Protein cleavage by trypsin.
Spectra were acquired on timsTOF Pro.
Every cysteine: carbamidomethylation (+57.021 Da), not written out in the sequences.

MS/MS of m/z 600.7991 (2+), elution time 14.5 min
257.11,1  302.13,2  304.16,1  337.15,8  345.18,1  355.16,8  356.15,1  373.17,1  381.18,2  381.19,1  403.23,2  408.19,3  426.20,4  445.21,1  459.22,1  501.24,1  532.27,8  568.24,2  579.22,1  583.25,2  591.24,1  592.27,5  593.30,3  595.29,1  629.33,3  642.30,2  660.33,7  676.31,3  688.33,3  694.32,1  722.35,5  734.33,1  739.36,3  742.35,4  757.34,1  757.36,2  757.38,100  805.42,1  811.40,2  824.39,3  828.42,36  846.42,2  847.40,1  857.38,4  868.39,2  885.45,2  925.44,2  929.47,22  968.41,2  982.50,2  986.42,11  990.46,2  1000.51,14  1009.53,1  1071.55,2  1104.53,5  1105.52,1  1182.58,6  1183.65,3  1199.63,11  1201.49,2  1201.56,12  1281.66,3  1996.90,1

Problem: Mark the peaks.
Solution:
304.16,y2 +ER
403.23,y3 +V
532.27,y4 +E
660.33,y5 +Q
757.38,y6 +P
828.42,y7 +A
929.47,y8 +T
1000.51,y9 +A
1071.55,y10 +A
373.17,b4
739.36,y6-18
811.40,y7-17
982.50,y9-18
355.16,b4-18
426.20,b5-18
345.18,a4

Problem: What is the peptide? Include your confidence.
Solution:
* EAATAPQEVER (99%)

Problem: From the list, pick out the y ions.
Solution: y2, y3, y4, y5, y6, y7, y8, y9 and y10.

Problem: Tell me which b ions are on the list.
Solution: b4.